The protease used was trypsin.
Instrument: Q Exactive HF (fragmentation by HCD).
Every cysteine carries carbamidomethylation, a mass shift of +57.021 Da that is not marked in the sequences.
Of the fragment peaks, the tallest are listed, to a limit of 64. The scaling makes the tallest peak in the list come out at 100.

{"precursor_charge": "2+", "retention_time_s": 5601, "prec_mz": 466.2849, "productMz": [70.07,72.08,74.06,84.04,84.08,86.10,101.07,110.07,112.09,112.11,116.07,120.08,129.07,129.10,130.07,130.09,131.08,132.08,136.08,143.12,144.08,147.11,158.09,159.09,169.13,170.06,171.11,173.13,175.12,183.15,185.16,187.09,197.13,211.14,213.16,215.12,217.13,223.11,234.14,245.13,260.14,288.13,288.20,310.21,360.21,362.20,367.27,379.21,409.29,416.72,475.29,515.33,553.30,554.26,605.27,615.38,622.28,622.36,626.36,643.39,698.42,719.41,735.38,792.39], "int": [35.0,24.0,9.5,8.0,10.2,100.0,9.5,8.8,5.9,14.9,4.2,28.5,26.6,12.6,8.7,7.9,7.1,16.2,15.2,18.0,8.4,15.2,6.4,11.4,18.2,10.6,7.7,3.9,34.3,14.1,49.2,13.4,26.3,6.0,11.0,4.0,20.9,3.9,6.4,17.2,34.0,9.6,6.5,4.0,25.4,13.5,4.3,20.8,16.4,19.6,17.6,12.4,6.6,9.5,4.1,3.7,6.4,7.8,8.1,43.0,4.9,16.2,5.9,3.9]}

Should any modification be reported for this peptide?
No modification to report.

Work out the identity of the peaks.
147.11 -> y(1) +K, 234.14 -> y(2) +S, 362.20 -> y(4) +GA, 475.29 -> y(5) +I, 622.36 -> y(6) +F, 719.41 -> y(7) +P, 360.21 -> y(7)^2+, 213.16 -> b(2) +IV, 310.21 -> b(3) +P, 698.42 -> b(7), 129.10 -> y(1)-18, 130.09 -> y(1)-17, 185.16 -> a(2), 70.07 -> Imm-P, 72.08 -> Imm-V, 84.08 -> Imm-K-17, 86.10 -> Imm-L/I, 120.08 -> Imm-F

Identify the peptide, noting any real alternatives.
IVPFIGASK
Confidence in the match: 99%

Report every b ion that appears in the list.
b2, b3 and b7.

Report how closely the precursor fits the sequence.
Calc. m/z 466.2842, error +1.5 ppm.

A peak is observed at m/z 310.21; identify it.
The peak at m/z 310.21 is b(3): the first 3 residues (IVP), charge 1+.

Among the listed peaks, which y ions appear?
y1, y2, y4, y5, y6 and y7.